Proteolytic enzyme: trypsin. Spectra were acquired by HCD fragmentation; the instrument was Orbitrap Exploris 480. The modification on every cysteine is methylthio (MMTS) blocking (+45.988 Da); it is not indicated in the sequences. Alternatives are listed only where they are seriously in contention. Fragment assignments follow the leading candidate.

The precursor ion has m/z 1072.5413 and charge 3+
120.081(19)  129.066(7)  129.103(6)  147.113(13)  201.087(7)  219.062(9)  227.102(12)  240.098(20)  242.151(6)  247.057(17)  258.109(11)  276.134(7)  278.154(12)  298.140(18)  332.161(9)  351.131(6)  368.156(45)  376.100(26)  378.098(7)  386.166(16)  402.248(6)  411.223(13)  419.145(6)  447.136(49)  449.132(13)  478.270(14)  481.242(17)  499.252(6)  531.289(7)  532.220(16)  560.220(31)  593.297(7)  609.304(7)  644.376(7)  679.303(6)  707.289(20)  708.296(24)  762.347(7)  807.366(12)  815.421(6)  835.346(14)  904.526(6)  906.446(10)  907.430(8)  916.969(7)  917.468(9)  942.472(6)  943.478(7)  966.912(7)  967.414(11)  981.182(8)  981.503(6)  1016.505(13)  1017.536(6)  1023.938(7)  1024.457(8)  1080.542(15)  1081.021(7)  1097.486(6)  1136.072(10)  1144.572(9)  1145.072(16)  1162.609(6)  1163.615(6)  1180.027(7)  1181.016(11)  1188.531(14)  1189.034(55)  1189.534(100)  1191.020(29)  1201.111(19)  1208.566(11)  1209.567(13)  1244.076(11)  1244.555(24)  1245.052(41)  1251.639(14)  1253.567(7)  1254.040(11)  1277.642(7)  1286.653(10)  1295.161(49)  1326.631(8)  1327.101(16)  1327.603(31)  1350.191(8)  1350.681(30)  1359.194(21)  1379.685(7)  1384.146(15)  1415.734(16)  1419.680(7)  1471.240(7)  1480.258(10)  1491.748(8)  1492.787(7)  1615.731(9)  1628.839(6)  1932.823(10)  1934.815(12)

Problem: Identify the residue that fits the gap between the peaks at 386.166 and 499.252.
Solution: Difference 113.086, in line with leucine or isoleucine (L/I) (residue mass 113.084).

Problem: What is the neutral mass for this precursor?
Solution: M = (m/z − 1.00728) × 3 = 3214.602 Da.

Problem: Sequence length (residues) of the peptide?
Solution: It has 27 residues.

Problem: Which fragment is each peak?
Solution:
mz,ion
402.248,y3
531.289,y4
644.376,y5
904.526,y7
1162.609,y9
1491.748,y12
1628.839,y13
916.969,y15²⁺
1016.505,y17²⁺
1080.542,y18²⁺
1144.572,y19²⁺
1201.111,y20²⁺
1251.639,y21²⁺
1295.161,y22²⁺
1359.194,y23²⁺
1415.734,y24²⁺
258.109,b2
386.166,b3
499.252,b4
906.446,b16²⁺
1136.072,y19-NH3²⁺
1286.653,y22-NH3²⁺
1350.191,y23-H2O²⁺
1350.681,y23-NH3²⁺
1471.240,y25-NH3²⁺
240.098,b2-H2O
368.156,b3-H2O
481.242,b4-H2O
609.304,b5-H2O
120.081,imm F
917.468,y15²⁺ isotope
1145.072,y19²⁺ isotope
1163.615,y9 isotope

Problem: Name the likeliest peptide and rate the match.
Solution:
  EQQLQSTLQQAQGFHSEIEEFLLELNR (near certain)

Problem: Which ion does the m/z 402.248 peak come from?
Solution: The peak at m/z 402.248 comes from y3, that is, the last 3 residues (LNR), charge 1+.